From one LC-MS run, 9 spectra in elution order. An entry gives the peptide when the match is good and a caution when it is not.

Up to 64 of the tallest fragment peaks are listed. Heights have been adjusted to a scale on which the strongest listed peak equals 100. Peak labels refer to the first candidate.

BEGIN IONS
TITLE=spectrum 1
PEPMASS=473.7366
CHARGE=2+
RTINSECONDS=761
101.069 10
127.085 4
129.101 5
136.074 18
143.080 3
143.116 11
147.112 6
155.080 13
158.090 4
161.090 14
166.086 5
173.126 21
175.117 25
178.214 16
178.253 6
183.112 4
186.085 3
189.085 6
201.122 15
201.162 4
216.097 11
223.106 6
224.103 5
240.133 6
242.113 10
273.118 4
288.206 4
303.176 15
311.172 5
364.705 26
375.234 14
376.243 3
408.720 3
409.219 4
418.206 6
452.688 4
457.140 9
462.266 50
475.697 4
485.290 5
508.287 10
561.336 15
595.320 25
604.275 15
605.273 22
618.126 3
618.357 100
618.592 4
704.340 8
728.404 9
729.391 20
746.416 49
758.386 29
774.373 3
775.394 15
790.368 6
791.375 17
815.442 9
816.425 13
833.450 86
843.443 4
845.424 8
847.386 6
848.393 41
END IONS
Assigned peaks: y(1) +R (175.117); y(4) +YVA (508.287); y(5) +S (595.320); y(6) +Y (758.386); y(7) +S (845.424); b(2) +TS (189.085); y(1)-NH3 (158.090); a(2) (161.090); imm Y (136.074)
First choice: TSYSYVAR, 80%
Observed mass: 945.459 Da

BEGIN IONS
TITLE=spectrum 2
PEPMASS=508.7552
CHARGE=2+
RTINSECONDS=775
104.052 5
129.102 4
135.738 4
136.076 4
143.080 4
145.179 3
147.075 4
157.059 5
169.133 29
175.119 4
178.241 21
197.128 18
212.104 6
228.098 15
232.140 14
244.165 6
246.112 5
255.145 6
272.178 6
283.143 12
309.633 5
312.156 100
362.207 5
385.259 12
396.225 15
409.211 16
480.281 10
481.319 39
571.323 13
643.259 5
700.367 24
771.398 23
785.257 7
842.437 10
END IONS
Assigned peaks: y(1) +R (175.119); y(2) +P (272.178); y(3) +L (385.259); y(5) +AD (571.323); y(6) +E (700.367); y(7) +A (771.398); y(8) +A (842.437); b(3) +SSA (246.112); y(2)-NH3 (255.145); b(2)-H2O (157.059); b(3)-H2O (228.098); a(2) (147.075)
First choice: SSAAEADLPR, 98%
Modified residues: none; Formula: C41H69N13O17; Theoretical neutral mass: 1015.4934 Da; Precursor error: +2.4 ppm; Observed mass: 1015.496 Da; Order taken from the database: A6-D7

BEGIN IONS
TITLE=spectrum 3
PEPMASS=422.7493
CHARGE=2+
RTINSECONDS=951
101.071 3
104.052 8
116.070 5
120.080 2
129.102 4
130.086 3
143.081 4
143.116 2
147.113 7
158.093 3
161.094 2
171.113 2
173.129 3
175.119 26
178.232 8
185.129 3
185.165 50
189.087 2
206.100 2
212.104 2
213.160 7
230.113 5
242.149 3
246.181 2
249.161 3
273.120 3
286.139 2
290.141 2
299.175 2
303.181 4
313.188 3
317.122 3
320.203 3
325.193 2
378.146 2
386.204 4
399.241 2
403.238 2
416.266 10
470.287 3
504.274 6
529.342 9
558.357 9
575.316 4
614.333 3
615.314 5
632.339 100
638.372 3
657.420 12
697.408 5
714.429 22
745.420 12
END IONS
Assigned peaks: y(1) +R (175.119); y(2) +D (290.141); y(4) +TL (504.274); y(5) +A (575.316); y(6) +G (632.339); y(7) +I (745.420); b(2) +VI (213.160); y(1)-NH3 (158.093); y(2)-NH3 (273.120); y(3)-NH3 (386.204); y(6)-H2O (614.333); y(6)-NH3 (615.314); a(2) (185.165); int IG (171.113); int GAT-H2O (212.104); int GAT (230.113); int IGA (242.149)
First choice: VIGATLDR, 95%
Modified residues: none; Formula: C36H65N11O12; Theoretical neutral mass: 843.4814 Da; Precursor error: +3.1 ppm; Observed mass: 843.484 Da; Order taken from the database: T5-L6

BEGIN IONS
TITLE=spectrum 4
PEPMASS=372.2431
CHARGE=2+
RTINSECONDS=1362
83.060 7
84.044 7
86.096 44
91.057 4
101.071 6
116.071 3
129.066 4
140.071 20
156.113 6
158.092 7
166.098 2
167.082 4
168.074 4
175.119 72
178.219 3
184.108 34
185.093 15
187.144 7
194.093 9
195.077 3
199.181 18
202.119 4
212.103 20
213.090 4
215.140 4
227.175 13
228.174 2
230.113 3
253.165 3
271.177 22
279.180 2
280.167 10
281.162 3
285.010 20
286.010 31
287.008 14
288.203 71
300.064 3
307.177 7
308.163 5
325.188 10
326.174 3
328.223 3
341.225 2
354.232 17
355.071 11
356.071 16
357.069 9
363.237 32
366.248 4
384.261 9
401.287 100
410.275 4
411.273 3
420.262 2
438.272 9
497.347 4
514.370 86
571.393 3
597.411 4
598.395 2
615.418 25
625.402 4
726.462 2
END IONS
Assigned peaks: y(1) +R (175.119); y(2) +L (288.203); y(3) +L (401.287); y(4) +L (514.370); b(3) +SAA (230.113); y(1)-NH3 (158.092); y(2)-NH3 (271.177); y(3)-NH3 (384.261); y(4)-NH3 (497.347); b(3)-H2O (212.103); b(4)-H2O (325.188); b(5)-H2O (438.272); a(3) (202.119); precursor-H2O^2 (363.237); int LL-CO (199.181); int LL (227.175); imm L/I (86.096)
First choice: SAALLLR, 40%
Observed mass: 742.472 Da

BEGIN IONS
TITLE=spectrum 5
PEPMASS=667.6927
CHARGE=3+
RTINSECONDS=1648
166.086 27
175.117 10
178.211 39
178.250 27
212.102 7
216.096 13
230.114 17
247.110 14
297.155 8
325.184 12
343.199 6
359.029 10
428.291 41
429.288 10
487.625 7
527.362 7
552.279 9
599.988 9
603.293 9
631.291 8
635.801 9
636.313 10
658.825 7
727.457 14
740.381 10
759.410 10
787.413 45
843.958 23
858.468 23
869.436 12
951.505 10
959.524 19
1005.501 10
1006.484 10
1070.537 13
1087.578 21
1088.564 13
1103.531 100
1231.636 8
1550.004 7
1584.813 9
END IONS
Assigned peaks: y(1) +R (175.117); y(6) (740.381); y(7) +E (869.436); y(8) +H (1006.484); y(9) +P (1103.531); y(9)^2 (552.279); y(10) +K (1231.636); y(14)^2 (787.413); y(15)^2 +I (843.958); y(17)^2 +SQ (951.505); b(3)-H2O (297.155); int GAT-H2O (212.102); int GAT (230.114); int IGAT (343.199)
First choice: VSQIGATLKPHEYIGMTR, 99%
Modified residues: none; Formula: C88H145N25O26S; Theoretical neutral mass: 2000.0513 Da; Precursor error: +2.5 ppm; Observed mass: 2000.056 Da; Order taken from the database: S2-Q3, G5-L8, Y13-T17

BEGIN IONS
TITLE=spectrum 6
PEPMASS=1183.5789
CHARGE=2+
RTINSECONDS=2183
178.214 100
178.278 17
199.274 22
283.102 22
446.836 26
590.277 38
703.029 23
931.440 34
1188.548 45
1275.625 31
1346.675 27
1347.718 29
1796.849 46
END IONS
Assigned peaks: y(5) (590.277); y(8) +NVQ (931.440); y(12) (1275.625); y(13) +A (1346.675); y(17) (1796.849)
First choice: AGITNLTGYEASGSINVQGEEQK, 60%
Observed mass: 2365.143 Da

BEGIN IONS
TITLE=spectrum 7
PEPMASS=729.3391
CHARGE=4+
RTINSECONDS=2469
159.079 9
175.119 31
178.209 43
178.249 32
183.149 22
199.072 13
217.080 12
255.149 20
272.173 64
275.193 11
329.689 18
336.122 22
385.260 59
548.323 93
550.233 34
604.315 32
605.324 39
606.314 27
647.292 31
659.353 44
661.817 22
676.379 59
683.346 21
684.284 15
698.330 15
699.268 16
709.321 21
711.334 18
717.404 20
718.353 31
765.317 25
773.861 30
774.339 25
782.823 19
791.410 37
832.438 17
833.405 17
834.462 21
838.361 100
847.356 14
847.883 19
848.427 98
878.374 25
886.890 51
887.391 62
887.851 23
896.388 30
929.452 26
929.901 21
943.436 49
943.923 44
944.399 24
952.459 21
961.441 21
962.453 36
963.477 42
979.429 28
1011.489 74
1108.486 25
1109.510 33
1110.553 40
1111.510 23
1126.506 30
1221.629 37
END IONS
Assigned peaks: y(1) +R (175.119); y(2) +P (272.173); y(3) +L (385.260); y(4) +Y (548.323); y(5) +Q (676.379); y(6) +D (791.410); y(7) +G (848.427); y(8) +Y (1011.489); y(10) +PI (1221.629); b(8) (896.388); b(14)^2 (782.823); b(15)^2 +E (847.356); y(2)-NH3 (255.149); y(5)-NH3 (659.353); b(8)-H2O (878.374); b(9)-H2O (979.429); b(13)-H2O^2 (709.321); b(14)-NH3^2 (774.339); b(15)-H2O^2 (838.361); b(16)-H2O^2 (886.890); b(17)-H2O^2 (943.436); b(17)-NH3^2 (943.923); a(2) (217.080); int YGD (336.122); b(16)-H2O^2 13C (887.391)
First choice: EDANDTHLTFPGHEEPIYGDQYLPR, 90%
Modified residues: none; Formula: C129H184N34O44; Theoretical neutral mass: 2913.3206 Da; Precursor error: +2.3 ppm; Observed mass: 2913.327 Da; Order taken from the database: E1-L8, T9-E14, P16-I17

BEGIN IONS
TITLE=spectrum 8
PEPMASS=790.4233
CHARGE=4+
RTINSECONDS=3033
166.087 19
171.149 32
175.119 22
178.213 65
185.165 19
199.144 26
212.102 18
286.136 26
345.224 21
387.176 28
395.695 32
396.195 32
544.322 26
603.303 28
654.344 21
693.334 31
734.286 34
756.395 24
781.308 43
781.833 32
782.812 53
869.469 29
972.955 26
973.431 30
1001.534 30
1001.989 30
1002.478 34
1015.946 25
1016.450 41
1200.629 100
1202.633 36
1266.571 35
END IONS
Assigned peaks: -
First choice: unknown
Observed mass: 3157.664 Da

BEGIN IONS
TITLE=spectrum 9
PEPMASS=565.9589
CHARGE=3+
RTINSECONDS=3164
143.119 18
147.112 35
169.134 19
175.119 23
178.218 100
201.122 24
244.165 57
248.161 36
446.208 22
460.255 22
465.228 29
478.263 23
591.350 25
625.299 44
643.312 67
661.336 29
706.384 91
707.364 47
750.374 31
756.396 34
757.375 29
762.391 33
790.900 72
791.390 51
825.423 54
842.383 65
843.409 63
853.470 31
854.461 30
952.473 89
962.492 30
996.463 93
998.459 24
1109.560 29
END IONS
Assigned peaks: y(1) +K (147.112); y(2) +P (244.165); y(4) +FS (478.263); y(5) +I (591.350); y(6) +D (706.384); b(5) (643.312); b(6) +L (756.396); b(7) +S (843.409); y(4)-H2O (460.255); b(5)-H2O (625.299); b(7)-H2O (825.423)
First choice: ELRDELSFDIFSPK, 99%
Modified residues: none; Formula: C77H118N18O25; Theoretical neutral mass: 1694.8516 Da; Precursor error: +2.0 ppm; Observed mass: 1694.855 Da; Order taken from the database: E1-E5, F11-S12

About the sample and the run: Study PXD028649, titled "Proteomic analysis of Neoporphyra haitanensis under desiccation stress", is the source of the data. The sample was prepared from Pyropia haitanensis. Sample conditions: material: thalli; treatment: desiccation to 5% relative water content. Protease for the digest: trypsin. Mass spectrometer: Orbitrap Fusion Lumos. Fragmentation method: HCD.